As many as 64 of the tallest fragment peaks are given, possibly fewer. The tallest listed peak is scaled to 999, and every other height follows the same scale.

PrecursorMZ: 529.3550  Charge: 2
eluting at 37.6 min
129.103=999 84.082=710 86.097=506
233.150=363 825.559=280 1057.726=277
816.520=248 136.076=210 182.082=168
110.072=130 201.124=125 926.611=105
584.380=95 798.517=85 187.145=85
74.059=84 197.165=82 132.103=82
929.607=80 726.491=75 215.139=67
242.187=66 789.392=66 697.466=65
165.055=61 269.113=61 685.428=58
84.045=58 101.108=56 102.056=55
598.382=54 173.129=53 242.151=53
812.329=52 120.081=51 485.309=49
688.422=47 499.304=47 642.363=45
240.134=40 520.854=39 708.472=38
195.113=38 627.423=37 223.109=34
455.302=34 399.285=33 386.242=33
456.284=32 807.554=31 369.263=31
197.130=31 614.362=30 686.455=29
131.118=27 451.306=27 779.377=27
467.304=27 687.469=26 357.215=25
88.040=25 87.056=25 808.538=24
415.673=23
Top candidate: KIKEKVVTL
Estimated confidence: very strong, 99%
Elemental formula: C49H92N12O13 | Calculated mass: 1056.6907 Da | Precursor error: +4.5 ppm | Share of listed intensity explained: 49% | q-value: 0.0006 | From protein: Sulfate transporter (SLC26A2, P50443) | Position in protein: 620-628 | Species: Homo sapiens | Observed mass: 1056.695 Da
Labelled peaks:
- immonium T, 74.059
- immonium E-H2O, 84.045
- immonium K-NH3, 84.082
- immonium L/I, 86.097
- a1, 101.108
- immonium E, 102.056
- y1, 132.103
- y2-H2O, 215.139
- y2, 233.150
- b2, 242.187
- int EKV, 357.215
- int KEK, 386.242
- int EKVV, 456.284
- int KEKV, 485.309
- b5, 627.423
- y6, 688.422
- b6-H2O, 708.472
- b6, 726.491
- y7-H2O, 798.517
- b7-H2O, 807.554
- b7-NH3, 808.538
- y7, 816.520
- b7, 825.559
- b8, 926.611
- y8, 929.607

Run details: Source species: Homo sapiens. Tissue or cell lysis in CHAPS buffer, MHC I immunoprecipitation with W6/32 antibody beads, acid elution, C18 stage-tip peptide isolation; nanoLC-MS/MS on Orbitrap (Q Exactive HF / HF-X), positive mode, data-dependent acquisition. Sample details: extract: MHC class I immunoprecipitated peptides. The workflow contained no protease digestion step.